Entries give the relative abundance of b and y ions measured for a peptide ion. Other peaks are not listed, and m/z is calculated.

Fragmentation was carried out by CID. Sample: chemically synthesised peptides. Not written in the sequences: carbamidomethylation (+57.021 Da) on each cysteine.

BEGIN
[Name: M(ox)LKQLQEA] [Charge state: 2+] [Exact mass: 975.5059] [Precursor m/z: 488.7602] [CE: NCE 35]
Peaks
219.098 9 [y2], 259.144 2 [b4++], 261.127 4 [b2], 347.156 5 [y3], 379.715 17 [b6++], 389.222 5 [b3], 415.243 1 [y7++], 444.236 100 [b7++],
460.240 7 [y4], 517.280 3 [b4], 588.299 3 [y5], 630.364 13 [b5], 716.394 9 [y6], 758.423 51 [b6], 887.466 2 [b7]
END

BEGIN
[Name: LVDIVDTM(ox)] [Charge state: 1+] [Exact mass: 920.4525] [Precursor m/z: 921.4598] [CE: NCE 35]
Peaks
267.101 2 [y2], 328.187 21 [b3], 382.128 10 [y3], 441.271 39 [b4], 481.196 25 [y4], 540.339 62 [b5], 594.280 11 [y5], 655.366 47 [b6],
709.307 15 [y6], 756.414 100 [b7]
END

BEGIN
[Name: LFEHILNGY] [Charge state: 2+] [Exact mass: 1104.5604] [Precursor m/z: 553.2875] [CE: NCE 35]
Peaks
182.081 36 [y1], 239.103 45 [y2], 261.160 21 [b2], 353.146 38 [y3], 377.218 2 [b6++], 390.202 7 [b3], 423.211 6 [y7++], 434.240 8 [b7++],
462.751 62 [b8++], 466.230 14 [y4], 496.745 7 [y8++], 527.261 13 [b4], 579.314 8 [y5], 640.345 40 [b5], 716.373 6 [y6], 753.429 100 [b6],
845.415 33 [y7], 867.472 67 [b7], 924.494 55 [b8], 992.484 2 [y8]
END

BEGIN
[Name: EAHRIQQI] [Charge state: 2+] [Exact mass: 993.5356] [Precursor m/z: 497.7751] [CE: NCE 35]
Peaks
201.087 4 [b2], 260.160 21 [y2], 304.169 3 [b5++], 338.146 9 [b3], 368.198 8 [b6++], 388.219 12 [y3], 397.735 82 [y6++], 432.228 100 [b7++],
433.254 28 [y7++], 607.331 14 [b5], 657.404 17 [y5], 735.390 33 [b6], 794.463 9 [y6], 863.448 3 [b7], 865.500 4 [y7]
END